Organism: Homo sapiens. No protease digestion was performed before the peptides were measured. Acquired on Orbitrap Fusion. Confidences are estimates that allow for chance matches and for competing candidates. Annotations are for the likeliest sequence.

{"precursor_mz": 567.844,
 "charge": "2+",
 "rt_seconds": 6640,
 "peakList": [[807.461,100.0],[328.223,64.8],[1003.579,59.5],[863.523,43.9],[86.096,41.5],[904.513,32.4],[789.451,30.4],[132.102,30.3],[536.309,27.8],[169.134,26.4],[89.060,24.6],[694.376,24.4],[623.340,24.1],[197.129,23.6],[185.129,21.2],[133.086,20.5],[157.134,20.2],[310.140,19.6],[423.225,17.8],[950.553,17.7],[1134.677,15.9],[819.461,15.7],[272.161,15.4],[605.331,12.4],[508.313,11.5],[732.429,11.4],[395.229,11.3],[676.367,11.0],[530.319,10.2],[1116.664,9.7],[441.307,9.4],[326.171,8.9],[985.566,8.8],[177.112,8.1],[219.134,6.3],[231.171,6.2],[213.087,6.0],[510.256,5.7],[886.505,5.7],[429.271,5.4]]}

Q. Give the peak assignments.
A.
mz,ion
132.102,y1+
231.171,y2+
328.223,y3+
441.307,y4+
863.523,y8+
950.553,y9+
185.129,b2+
272.161,b3+
694.376,b7+
807.461,b8+
904.513,b9+
1003.579,b10+
676.367,b7-H2O+
789.451,b8-H2O+
886.505,b9-H2O+
985.566,b10-H2O+
157.134,a2+
1134.677,prec+
169.134,int. PV-CO
197.129,int. PV
213.087,int. PD
310.140,int. PPD
326.171,int. PDL
395.229,int. LSPP
423.225,int. PPDL
536.309,int. PPDLL
86.096,L/I immonium

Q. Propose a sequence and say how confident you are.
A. ALSPPDLLPVL - 0.99

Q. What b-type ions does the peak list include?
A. b2, b3, b7, b8, b9 and b10.

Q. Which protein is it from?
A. DNA ligase 1 (LIG1, P18858), residues 321 to 331.

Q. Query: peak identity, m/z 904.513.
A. The peak at m/z 904.513 comes from b9+, that is, the first 9 residues (ALSPPDLLP), charge 1+.